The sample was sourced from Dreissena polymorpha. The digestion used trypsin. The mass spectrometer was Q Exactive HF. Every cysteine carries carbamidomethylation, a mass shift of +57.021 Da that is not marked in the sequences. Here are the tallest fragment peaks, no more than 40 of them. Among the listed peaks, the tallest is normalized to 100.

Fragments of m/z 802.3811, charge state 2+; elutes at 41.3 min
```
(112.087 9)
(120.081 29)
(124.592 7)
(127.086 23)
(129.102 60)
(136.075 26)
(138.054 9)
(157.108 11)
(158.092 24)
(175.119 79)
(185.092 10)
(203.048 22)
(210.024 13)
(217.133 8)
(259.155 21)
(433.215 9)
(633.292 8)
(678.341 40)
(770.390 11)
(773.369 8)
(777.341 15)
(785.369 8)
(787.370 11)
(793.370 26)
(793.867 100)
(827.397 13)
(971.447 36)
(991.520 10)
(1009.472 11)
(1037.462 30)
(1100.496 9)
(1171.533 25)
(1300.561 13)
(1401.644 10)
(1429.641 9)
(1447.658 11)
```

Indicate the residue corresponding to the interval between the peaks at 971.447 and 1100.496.
The residue mass of glutamate (E) is 129.043, which matches the gap of 129.049.

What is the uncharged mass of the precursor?
Take the m/z, subtract 1.00728, multiply what remains by 2, and you get 1602.748 Da.

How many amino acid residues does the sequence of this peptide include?
Number of residues: 14.

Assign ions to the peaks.
immonium R-NH3 (112.087) | immonium F (120.081) | immonium Y (136.075) | y1-H2O (157.108) | y1-NH3 (158.092) | y1 (175.119) | internal SP (185.092) | b3 (433.215) | b5 (633.292) | b7 (777.341) | precursor-H2O++ (793.370) | precursor-NH3++ (793.867) | y7 (827.397) | y9 (971.447) | a9 (1009.472) | b9 (1037.462) | y10 (1100.496) | y11 (1171.533) | y12 (1300.561) | b13 (1429.641) | y13 (1447.658)

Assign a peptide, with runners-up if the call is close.
RFEAEGSPYFSSAR
How sure: secure
Alternative assignments: none found

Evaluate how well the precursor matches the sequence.
Calculated m/z 802.3786 implies an error of +3.1 ppm.

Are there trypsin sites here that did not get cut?
Cleavage did not occur after R1; the total is 1.

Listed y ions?
y1, y7, y9, y10, y11, y12 and y13.